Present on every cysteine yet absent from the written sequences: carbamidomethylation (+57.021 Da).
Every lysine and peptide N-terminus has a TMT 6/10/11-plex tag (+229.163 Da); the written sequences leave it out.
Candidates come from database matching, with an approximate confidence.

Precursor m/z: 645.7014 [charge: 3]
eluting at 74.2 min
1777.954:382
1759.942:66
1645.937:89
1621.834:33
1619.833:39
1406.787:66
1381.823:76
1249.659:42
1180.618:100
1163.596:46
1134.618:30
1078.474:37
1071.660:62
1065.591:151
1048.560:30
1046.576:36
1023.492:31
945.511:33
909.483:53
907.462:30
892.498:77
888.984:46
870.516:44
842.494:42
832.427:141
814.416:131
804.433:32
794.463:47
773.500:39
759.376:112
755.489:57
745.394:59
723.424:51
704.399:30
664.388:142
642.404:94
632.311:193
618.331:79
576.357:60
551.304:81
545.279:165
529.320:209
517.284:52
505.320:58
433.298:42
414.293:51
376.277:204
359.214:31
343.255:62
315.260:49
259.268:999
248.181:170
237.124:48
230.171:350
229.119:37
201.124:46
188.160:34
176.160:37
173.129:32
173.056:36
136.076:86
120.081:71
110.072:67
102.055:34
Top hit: IADLLDRDAFAEK (0.99)
Modifications: only the fixed ones; Molecular formula: C81[13C]8H145N19[15N]2O26; Calculated monoisotopic mass: 1934.0879 Da; Share of listed intensity explained: 32%; Taxon: Bacillus subtilis
Labelled peaks:
376.277	y1
505.320	y2
576.357	y3
723.424	y4
794.463	y5
909.483	y6
1065.591	y7
1180.618	y8
1406.787	y10
343.255	b1
414.293	b2
529.320	b3
642.404	b4
755.489	b5
870.516	b6
1048.560	y7-NH3
1163.596	y8-NH3
315.260	a1
102.055	immonium E
120.081	immonium F
230.171	whole tag

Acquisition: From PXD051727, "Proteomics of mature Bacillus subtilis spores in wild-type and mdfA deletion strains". Sample source (organism): Bacillus subtilis PY79. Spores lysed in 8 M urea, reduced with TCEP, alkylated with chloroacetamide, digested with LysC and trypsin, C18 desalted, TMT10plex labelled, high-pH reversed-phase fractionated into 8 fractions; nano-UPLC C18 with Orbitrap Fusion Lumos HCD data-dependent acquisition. The sample: strain: PY79; material: mature spores; extract: high pH reversed-phase peptide fraction; fraction: 4. For digestion, trypsin was used.